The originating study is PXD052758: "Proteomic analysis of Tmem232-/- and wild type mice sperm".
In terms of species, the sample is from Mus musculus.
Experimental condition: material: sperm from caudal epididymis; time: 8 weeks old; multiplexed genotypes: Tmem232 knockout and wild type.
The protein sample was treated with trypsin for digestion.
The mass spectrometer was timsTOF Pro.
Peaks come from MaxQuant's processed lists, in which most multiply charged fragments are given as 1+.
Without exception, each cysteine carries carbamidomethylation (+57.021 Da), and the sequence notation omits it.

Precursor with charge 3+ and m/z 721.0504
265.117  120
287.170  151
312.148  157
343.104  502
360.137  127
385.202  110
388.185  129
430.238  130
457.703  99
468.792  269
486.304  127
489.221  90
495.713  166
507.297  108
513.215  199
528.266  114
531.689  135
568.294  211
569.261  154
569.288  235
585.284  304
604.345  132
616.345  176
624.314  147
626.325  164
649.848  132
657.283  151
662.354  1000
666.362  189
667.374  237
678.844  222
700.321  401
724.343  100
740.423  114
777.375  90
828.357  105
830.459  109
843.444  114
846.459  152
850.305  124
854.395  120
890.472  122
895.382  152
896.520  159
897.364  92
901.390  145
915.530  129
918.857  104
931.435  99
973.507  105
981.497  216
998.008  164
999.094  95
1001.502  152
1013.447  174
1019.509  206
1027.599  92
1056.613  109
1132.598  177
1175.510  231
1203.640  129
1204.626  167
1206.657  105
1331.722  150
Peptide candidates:
* QACILMIKALELDPNLYR	0.90
Modifications: only the fixed ones | Chemical formula: C96H161N25O27S2 | Error: -6.5 ppm | Bond coverage: 8 of 17 | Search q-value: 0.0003 | Source protein: Myosin-11 (Myh11, O08638) | Location: 745-762 | Protein's organism: Mus musculus | Measured neutral mass: 2160.129 Da | Order not fixed by the main ion series: Q1-C3, I4-I7, P14-R18
Interpreted peaks:
* 662.354 = y5
* 777.375 = y6 +D
* 890.472 = y7 +L
* 1019.509 = y8 +E
* 1132.598 = y9 +L
* 1203.640 = y10 +A
* 1331.722 = y11 +K
* 666.362 = y11++
* 360.137 = b3 +QAC
* 1001.502 = y8-H2O
* 343.104 = b3-NH3
* 568.294 = b5-H2O
* 569.261 = b5-NH3
* 700.321 = b6-NH3
* 486.304 = internal-LMIK